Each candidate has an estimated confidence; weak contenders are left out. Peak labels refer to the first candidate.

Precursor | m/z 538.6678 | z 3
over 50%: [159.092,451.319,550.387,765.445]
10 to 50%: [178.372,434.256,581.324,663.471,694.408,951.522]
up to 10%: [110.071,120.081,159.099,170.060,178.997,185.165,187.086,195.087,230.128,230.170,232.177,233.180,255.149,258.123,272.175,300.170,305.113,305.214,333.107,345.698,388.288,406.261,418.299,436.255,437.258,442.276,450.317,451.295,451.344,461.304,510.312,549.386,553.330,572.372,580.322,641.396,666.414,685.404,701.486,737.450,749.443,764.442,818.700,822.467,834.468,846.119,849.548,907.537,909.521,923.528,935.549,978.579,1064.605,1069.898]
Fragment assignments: 120.081: Imm-F, 159.092: Imm-W, 230.128: internal AW-CO, 258.123: internal AW, 272.175: internal WL-CO, 300.170: internal WL, 305.214: intact tag, 406.261: a1, 434.256: b1, 451.319: y1, 550.387: y2, 553.330: a2, 581.324: b2, 663.471: y3, 666.414: a3, 694.408: b3, 737.450: a4, 765.445: b4, 849.548: y4, 923.528: a5, 951.522: b5, 1064.605: b6
Peptide: [+304.2071]-EFIAWLVK[+304.2071]
Posterior probability: 99%
Modifications: a TMTpro tag on the N-terminus and a TMTpro tag on K8; Elemental formula: C67[13C]14H126N12[15N]4O17; Theoretical neutral mass: 1612.9838 Da; Explained intensity: 81%; Bond coverage: 7 of 7; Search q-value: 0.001; Species: Mus musculus

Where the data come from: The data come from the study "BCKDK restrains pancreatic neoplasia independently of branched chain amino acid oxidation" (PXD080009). Organism: Mus musculus. Recorded for this sample: material: pancreas tissue; extract: phosphopeptide enrichment (Fe-NTA). Digestion of the proteins employed trypsin. The instrument was Orbitrap Fusion Lumos, and the fragmentation method was HCD.